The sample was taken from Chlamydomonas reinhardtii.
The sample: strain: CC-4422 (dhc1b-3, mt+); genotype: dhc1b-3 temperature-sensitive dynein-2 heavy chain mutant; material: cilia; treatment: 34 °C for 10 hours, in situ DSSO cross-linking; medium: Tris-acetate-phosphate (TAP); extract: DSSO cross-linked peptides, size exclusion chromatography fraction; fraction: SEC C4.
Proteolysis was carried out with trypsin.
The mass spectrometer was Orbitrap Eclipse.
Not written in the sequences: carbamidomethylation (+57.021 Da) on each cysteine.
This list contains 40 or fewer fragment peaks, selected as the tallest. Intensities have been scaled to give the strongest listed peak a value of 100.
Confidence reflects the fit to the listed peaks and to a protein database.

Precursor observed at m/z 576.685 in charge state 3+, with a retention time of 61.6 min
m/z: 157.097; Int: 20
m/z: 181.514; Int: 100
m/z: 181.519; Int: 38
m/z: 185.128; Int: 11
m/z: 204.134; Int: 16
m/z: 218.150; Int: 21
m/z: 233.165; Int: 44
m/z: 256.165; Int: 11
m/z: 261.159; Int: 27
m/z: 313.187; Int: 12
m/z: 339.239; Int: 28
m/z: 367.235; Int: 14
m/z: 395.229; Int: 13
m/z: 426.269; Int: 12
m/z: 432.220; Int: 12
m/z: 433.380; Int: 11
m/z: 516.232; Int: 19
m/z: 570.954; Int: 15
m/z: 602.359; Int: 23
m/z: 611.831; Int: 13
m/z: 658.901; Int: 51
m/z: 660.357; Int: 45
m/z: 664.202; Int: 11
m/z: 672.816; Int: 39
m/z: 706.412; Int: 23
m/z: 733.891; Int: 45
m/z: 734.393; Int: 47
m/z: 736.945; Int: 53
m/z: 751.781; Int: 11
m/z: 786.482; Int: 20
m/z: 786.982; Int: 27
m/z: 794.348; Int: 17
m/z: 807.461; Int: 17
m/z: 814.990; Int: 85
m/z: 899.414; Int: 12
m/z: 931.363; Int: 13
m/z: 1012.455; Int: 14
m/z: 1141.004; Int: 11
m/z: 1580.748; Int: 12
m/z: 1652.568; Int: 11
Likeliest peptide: VGVGVLLFKGENVLVGK [0.90]
Formula: C81H138N20O21; Calculated mass: 1727.0345 Da; Intensity explained: 32%; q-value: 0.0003; Species: Chlamydomonas reinhardtii; Order not fixed by the main ion series: L7-V15, G16-K17
Peak annotations: 157.097 b2; 204.134 y2; 256.165 b3; 313.187 b4; 426.269 NVLV internal; 602.359 y11++; 658.901 y12++; 736.945 y14++; 786.482 y15++; 786.982 y15++ iso1; 814.990 y16++